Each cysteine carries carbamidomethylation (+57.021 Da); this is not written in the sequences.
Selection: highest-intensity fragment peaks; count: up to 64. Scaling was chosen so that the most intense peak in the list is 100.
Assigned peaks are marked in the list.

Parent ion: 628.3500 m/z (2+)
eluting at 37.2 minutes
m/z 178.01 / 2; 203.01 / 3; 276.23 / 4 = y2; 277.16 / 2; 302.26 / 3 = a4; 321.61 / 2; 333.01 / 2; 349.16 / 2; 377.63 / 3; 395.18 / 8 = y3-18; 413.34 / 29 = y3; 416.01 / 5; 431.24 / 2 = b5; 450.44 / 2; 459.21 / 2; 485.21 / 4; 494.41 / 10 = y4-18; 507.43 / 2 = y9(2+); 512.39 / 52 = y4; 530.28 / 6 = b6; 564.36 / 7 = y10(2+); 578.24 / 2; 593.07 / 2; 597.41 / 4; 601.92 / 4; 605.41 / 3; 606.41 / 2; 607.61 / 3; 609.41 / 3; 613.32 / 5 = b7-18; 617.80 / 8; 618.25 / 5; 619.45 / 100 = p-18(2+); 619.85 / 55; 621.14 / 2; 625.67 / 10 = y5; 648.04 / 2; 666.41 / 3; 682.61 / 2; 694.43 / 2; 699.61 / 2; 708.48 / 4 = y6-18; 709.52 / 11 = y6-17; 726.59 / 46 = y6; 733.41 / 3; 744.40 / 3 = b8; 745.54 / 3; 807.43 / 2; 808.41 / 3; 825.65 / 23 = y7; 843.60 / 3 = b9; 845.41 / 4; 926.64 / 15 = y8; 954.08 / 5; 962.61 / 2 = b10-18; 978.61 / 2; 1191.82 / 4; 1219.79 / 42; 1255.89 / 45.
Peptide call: GANSTVTIVHTR
Confidence in the match: near certain
PTMs: none; Error: +13.8 ppm; Explained intensity: 58%; Bonds covered: 9 of 11; Protein match: Bifunctional protein FolD (folD, A0A975GHJ6); Measured neutral mass: 1254.685 Da

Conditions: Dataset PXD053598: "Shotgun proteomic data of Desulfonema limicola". Sample source (organism): Desulfonema limicola str. Jadebusen. Proteogenomic study of substrate-dependent catabolic and regulatory networks in the sulfate-reducing family Desulfobacteraceae. This dataset covers shotgun proteomes (soluble fraction) of Desulfonema limicola grown anaerobically with different organic substrates, here butyrate and a fatty acid mix, in biological replicates. Recorded for this sample: strain: Jadebusen; material: cells; extract: whole-cell urea/thiourea lysate, tryptic in-solution digest (shotgun). Enzyme used for proteolysis: trypsin. Measurements were performed with Bruker Daltonics amaZon series as the instrument. Expect fragment mass errors of up to 0.5 m/z.